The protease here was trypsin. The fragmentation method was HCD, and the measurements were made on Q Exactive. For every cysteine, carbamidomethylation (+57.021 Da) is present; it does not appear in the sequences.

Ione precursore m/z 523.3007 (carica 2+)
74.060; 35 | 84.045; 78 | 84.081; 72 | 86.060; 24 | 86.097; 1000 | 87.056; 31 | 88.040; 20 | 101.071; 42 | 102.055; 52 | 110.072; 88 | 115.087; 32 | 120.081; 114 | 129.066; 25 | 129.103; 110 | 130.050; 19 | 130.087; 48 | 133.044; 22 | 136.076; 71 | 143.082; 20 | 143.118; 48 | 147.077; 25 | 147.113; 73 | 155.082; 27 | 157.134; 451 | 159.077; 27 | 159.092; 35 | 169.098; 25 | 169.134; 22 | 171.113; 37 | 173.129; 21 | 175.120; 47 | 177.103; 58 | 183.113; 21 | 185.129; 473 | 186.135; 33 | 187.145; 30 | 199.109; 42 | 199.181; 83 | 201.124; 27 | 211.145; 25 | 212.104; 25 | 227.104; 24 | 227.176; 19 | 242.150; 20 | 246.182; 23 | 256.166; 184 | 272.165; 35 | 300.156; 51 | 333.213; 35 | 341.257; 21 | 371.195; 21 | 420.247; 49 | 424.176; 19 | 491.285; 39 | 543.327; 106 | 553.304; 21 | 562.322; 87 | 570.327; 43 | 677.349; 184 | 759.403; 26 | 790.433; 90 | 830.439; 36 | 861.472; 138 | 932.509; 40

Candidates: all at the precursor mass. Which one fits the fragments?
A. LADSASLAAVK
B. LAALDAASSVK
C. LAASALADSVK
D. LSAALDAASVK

B, which is LAALDAASSVK.

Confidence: very strong
What each peak is: 147.113 y1; 246.182 y2; 333.213 y3; 420.247 y4; 491.285 y5; 562.322 y6; 677.349 y7; 790.433 y8; 861.472 y9; 932.509 y10; 185.129 b2; 256.166 b3; 129.103 y1-18; 130.087 y1-17; 157.134 a2; 115.087 int(AA-28); 143.082 int(AA); 159.077 int(AS); 300.156 int(ALD); 371.195 int(AALD); 84.081 imm. K-17; 86.097 imm. L/I; 88.040 imm. D